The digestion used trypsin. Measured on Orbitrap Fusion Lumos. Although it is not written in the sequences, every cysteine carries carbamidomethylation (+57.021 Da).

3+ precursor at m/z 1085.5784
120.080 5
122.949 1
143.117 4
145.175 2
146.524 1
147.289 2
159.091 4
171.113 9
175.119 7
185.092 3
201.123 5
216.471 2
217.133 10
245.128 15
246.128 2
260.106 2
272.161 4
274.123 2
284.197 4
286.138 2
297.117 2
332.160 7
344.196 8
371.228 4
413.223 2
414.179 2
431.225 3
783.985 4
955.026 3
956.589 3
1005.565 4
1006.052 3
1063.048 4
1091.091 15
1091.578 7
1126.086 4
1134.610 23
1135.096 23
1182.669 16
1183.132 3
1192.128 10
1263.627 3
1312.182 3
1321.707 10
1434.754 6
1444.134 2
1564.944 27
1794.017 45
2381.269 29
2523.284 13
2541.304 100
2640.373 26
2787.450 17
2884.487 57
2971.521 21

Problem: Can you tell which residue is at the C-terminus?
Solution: It is arginine (R).

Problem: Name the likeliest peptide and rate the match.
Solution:
#1 VAISPFVCLSGNTDNDLLRPETINQVILR 99%

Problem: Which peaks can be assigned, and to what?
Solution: 120.080: immonium F, 143.117: a2+, 171.113: b2+, 175.119: y1+, 185.092: int. SP, 201.123: int. IS, 217.133: int. PF-CO, 245.128: int. PF, 246.128: int. CL-CO, 260.106: int. VC, 272.161: int. AIS, 274.123: int. CL, 284.197: b3+, 332.160: int. SPF, 344.196: int. PFV, 371.228: b4+, 431.225: int. SPFV, 955.026: y16++, 956.589: y8+, 1005.565: y17++, 1091.091: y19++, 1126.086: y20-NH3++, 1134.610: y20++, 1182.669: y10+, 1312.182: y23-NH3++, 1564.944: y13+, 1794.017: y15+, 2381.269: y21+, 2523.284: y22-H2O+, 2541.304: y22+, 2640.373: y23+, 2787.450: y24+, 2884.487: y25+, 2971.521: y26+

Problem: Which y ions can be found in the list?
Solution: y1, y8, y10, y13, y15, y16, y17, y19, y20, y21, y22, y23, y24, y25 and y26.

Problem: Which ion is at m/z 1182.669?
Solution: The peak at m/z 1182.669 is the ion y10+, which here means the last 10 residues (PETINQVILR), charge 1+.

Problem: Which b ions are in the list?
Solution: b2, b3 and b4.

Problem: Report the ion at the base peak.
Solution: m/z 2541.304 corresponds to y22+, i.e. the last 22 residues (CLSGNTDNDLLRPETINQVILR), charge 1+.